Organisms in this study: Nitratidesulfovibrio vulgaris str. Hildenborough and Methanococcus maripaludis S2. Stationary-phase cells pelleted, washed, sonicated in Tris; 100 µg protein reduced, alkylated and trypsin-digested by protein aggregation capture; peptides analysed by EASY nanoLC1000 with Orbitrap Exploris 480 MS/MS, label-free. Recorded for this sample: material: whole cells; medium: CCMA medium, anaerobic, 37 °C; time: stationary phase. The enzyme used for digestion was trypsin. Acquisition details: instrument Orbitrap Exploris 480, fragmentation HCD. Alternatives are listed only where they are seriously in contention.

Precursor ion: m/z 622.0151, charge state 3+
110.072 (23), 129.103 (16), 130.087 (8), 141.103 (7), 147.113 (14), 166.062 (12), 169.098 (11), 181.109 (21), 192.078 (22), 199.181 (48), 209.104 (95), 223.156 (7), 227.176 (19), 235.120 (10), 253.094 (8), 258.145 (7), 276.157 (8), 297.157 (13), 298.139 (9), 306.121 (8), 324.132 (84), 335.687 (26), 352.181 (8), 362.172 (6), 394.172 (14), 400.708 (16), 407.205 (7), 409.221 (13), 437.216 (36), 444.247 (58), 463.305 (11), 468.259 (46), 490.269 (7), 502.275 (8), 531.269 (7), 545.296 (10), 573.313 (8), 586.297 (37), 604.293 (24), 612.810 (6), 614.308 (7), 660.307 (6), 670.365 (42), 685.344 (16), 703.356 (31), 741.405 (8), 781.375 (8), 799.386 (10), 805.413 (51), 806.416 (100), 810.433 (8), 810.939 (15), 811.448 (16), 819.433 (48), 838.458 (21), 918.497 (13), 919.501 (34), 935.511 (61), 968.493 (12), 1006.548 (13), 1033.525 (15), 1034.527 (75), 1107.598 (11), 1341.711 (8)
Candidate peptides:
- ILPAQPHTAPPAPAQAQR [very strong]
Formula: C83H134N26O23 | Theoretical neutral mass: 1863.0115 Da | Intensity explained: 33% | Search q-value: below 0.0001 | Protein match: SPOR domain-containing protein (DVU_1247, Q72CN6) | Position in protein: 66-83 | Protein's organism: Nitratidesulfovibrio vulgaris | Order not fixed by the main ion series: P3-Q5, P6-H7, Q15-R18
Assigned peaks:
110.072 23 imm H
129.103 16 unknown
130.087 8 unknown
141.103 7 unknown
147.113 14 unknown
166.062 12 unknown
169.098 11 unknown
181.109 21 unknown
192.078 22 unknown
199.181 48 a2
209.104 95 unknown
223.156 7 unknown
227.176 19 b2
235.120 10 unknown
253.094 8 unknown
258.145 7 unknown
276.157 8 unknown
297.157 13 internal PAQ
298.139 9 unknown
306.121 8 unknown
324.132 84 unknown
335.687 26 y6 2+
352.181 8 unknown
362.172 6 unknown
394.172 14 unknown
400.708 16 unknown
407.205 7 internal PHTA
409.221 13 unknown
437.216 36 unknown
444.247 58 unknown
463.305 11 unknown
468.259 46 y9 2+
490.269 7 unknown
502.275 8 y4
531.269 7 internal PAQPH
545.296 10 y11-H2O 2+
573.313 8 y5
586.297 37 unknown
604.293 24 unknown
612.810 6 unknown
614.308 7 unknown
660.307 6 unknown
670.365 42 y6
685.344 16 unknown
703.356 31 unknown
741.405 8 y7
781.375 8 unknown
799.386 10 unknown
805.413 51 unknown
806.416 100 unknown
810.433 8 y16-H2O 2+
810.939 15 y16-H2O 2+ isotope
811.448 16 y16-H2O 2+ 2nd isotope
819.433 48 y16 2+
838.458 21 y8
918.497 13 unknown
919.501 34 unknown
935.511 61 y9
968.493 12 unknown
1006.548 13 y10
1033.525 15 unknown
1034.527 75 unknown
1107.598 11 y11
1341.711 8 y13
Probable co-eluting peptide: AHDLPYTPAEK, charge 2, m/z 621.31; its peaks: 147.11 y1, 209.10 b2, 276.16 y2, 324.13 b3, 437.22 b4, 444.25 y4, 805.41 y7, 918.50 y8, 1033.53 y9